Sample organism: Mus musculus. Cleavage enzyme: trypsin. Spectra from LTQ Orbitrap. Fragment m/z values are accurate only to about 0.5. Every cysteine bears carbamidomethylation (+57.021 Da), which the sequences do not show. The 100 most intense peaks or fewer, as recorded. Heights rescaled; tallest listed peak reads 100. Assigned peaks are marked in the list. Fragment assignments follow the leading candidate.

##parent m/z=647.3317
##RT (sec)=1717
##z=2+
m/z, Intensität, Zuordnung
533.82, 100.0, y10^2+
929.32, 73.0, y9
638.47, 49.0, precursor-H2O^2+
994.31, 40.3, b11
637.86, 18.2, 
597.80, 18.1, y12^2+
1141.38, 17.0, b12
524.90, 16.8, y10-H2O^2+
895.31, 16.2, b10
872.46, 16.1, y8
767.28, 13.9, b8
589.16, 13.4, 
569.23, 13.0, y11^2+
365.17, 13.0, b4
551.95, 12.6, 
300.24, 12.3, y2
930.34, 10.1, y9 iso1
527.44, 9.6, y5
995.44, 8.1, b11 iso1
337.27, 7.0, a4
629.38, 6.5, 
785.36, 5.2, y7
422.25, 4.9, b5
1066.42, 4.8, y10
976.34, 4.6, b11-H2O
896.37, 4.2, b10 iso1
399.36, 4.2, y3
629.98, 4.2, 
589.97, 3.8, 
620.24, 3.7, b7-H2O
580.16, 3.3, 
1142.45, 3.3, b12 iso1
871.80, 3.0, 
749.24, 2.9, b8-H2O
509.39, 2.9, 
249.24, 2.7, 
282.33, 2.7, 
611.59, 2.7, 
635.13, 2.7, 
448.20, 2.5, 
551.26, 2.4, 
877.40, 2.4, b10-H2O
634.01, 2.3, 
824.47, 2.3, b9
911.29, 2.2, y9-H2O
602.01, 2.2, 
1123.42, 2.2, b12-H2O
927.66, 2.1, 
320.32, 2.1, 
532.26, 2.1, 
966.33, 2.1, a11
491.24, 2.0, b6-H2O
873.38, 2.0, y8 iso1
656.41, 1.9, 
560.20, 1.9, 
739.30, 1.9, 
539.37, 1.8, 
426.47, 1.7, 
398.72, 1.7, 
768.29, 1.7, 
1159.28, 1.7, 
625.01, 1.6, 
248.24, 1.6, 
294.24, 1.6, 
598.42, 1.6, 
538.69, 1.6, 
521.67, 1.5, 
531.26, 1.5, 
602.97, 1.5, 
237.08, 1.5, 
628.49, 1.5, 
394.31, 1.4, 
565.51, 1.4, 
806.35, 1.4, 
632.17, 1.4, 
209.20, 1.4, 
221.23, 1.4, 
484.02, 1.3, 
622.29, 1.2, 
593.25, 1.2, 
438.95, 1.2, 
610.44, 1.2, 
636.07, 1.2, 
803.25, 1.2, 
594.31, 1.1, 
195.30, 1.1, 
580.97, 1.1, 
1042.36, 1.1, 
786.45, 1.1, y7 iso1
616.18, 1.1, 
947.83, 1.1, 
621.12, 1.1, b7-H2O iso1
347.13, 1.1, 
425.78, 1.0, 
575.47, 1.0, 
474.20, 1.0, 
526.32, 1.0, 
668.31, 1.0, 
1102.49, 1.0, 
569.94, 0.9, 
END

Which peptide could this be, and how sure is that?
{"VGAHGSEEGAVFK[+6.0201]": 0.99}